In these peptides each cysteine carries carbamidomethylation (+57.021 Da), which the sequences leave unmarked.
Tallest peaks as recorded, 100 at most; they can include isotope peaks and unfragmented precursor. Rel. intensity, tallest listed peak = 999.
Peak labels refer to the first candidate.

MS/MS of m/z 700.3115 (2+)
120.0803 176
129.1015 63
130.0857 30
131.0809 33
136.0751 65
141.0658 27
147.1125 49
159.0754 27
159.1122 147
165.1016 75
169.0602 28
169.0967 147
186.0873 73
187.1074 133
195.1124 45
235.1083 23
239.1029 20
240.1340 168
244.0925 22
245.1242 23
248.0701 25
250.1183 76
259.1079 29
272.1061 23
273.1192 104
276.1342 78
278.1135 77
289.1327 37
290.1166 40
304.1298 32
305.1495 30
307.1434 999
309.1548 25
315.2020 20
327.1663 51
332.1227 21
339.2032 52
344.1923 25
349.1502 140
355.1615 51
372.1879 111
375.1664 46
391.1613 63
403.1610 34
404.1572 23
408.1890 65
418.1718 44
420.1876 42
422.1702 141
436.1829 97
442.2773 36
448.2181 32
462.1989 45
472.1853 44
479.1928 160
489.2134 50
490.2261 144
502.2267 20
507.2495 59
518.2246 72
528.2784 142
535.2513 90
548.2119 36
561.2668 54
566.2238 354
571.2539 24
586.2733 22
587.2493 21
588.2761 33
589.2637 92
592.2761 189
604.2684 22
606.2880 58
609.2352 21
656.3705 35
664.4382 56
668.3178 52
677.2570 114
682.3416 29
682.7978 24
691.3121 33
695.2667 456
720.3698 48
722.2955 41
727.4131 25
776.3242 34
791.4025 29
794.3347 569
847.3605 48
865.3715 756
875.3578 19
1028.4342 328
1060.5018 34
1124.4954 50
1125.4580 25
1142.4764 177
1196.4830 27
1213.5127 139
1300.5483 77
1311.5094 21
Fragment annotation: 147.11 is y1 | 307.14 is y2 | 422.17 is y3 | 479.19 is y4 | 566.22 is y5 | 695.27 is y6 | 794.33 is y7 | 865.37 is y8 | 1028.43 is y9 | 1142.48 is y10 | 1213.51 is y11 | 1300.55 is y12 | 187.11 is b2 | 372.19 is b4 | 535.25 is b5 | 606.29 is b6 | 129.10 is y1-H2O | 130.09 is y1-NH3 | 289.13 is y2-H2O | 290.12 is y2-NH3 | 404.16 is y3-H2O | 548.21 is y5-H2O | 677.26 is y6-H2O | 776.32 is y7-H2O | 847.36 is y8-H2O | 1125.46 is y10-NH3 | 1196.48 is y11-NH3 | 169.10 is b2-H2O | 240.13 is b3-H2O | 355.16 is b4-NH3 | 518.22 is b5-NH3 | 588.28 is b6-H2O | 589.26 is b6-NH3 | 159.11 is a2 | 344.19 is a4 | 691.31 is p-H2O 2+ | 131.08 is SA-CO internal | 141.07 is SA-H2O internal | 159.08 is SA internal | 186.09 is AN internal | 235.11 is YA internal | 250.12 is NY-CO internal | 273.12 is SAN internal | 278.11 is NY internal | 349.15 is ANY internal | 420.19 is ANYA internal | 436.18 is SANY internal | 448.22 is NYAV internal | 136.08 is immonium Y
Peptide candidates: {"VSANYAVESGN[+0.9840]CK": "99%"}
PTMs: deamidation on N11 | Chemical formula: C57H90N16O23S | Calculated mass: 1398.6085 Da | Share of listed intensity explained: 74% | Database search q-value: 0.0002 | From protein: Outer envelope pore protein 24, chloroplastic (OEP24, O49929) | Location: 111-123 | Taxon: Pisum sativum | Observed mass: 1398.608 Da

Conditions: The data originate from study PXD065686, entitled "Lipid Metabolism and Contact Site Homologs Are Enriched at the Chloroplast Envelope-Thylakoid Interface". This sample is of Lathyrus oleraceus origin. Experimental condition: material: chloroplast membrane fraction; extract: sucrose gradient membrane fraction, in-gel tryptic digest. The protease here was trypsin. The peptides were measured on Orbitrap Eclipse.